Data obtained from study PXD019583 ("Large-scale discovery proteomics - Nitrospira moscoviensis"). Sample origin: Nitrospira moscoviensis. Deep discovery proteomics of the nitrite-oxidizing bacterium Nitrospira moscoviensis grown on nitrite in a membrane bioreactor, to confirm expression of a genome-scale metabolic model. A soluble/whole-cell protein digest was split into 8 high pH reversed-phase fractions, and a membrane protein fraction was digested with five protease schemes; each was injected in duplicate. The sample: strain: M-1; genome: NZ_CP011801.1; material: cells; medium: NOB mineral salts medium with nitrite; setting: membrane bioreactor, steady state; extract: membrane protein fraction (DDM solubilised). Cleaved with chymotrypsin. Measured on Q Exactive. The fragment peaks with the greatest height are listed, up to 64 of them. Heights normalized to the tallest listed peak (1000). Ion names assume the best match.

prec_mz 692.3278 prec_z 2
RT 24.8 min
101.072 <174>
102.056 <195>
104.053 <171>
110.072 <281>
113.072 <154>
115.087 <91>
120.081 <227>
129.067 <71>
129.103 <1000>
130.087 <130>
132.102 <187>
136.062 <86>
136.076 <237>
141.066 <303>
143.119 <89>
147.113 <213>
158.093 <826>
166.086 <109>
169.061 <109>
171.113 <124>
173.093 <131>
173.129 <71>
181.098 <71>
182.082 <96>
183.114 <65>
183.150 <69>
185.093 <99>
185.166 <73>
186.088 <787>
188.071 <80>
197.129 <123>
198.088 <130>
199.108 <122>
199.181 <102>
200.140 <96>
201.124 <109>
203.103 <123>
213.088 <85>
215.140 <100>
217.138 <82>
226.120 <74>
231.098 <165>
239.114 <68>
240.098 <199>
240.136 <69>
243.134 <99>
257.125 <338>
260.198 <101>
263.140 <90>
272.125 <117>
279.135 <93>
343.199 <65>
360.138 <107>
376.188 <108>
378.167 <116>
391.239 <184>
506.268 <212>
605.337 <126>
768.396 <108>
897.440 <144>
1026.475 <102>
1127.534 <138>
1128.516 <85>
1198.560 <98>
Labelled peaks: y1+ 147.11, y2+ 260.20, y3+ 391.24, y4+ 506.27, y5+ 605.34, y6+ 768.40, y7+ 897.44, y8+ 1026.48, y9+ 1127.53, y10+ 1198.56, b2+ 186.09, b3+ 257.13, y1-H2O+ 129.10, y1-NH3+ 130.09, y6-NH3++ 376.19, b2-NH3+ 169.06, b3-H2O+ 239.11, b3-NH3+ 240.10, a2+ 158.09, internal-AT 173.09, internal-TE-CO 203.10, internal-TE-H2O 213.09, internal-TE 231.10, internal-YV 263.14, internal-TEE 360.14, internal-YVD 378.17, imm E 102.06, imm M 104.05, imm Y 136.08
Interpretation: NAATEEYVDMIK
Assignment confidence: confident, 99%
Precursor error: +1.6 ppm
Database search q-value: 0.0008
Protein match: Chaperonin GroEL (groEL, A0A0K2G9S5)
Residues: 478-489
Taxon: Nitrospira moscoviensis
Specificity: one end was not made by the enzyme
Stretches of unproven order: N1-A2